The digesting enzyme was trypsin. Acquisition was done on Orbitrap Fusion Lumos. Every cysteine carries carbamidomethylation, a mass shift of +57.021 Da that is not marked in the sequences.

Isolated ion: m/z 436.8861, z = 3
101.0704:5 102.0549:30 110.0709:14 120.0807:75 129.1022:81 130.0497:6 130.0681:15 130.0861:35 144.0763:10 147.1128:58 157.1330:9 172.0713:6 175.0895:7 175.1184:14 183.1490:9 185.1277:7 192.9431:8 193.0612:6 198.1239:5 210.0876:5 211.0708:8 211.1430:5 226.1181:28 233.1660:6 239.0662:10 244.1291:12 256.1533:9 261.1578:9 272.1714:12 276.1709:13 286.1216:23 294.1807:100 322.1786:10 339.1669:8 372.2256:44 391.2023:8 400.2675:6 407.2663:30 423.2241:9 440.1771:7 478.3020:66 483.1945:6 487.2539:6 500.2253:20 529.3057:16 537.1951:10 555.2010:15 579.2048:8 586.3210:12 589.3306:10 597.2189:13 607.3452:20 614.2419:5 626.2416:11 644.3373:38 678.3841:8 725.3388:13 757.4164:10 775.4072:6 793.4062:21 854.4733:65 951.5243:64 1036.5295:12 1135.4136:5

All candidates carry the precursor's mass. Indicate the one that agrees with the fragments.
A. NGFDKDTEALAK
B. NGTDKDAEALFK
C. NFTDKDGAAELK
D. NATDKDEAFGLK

Choice B, NGTDKDAEALFK. b and y ions matched to peaks: 2 for A, 9 for B, 1 for C and 1 for D.

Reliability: 0.99
What each peak is: 294.1807: y(2) | 129.1022: y(1)-H2O | 120.0807: F immonium | 478.3020: y(4) | 147.1128: y(1) | 130.0861: y(1)-NH3 | 407.2663: y(3) | 102.0549: E immonium | 793.4062: y(7) | 607.3452: y(5) | 276.1709: y(2)-H2O | 1036.5295: y(9) | 144.0763: a(2) | 589.3306: y(5)-H2O | 678.3841: y(6) | 172.0713: b(2) | 614.2419: b(6)-NH3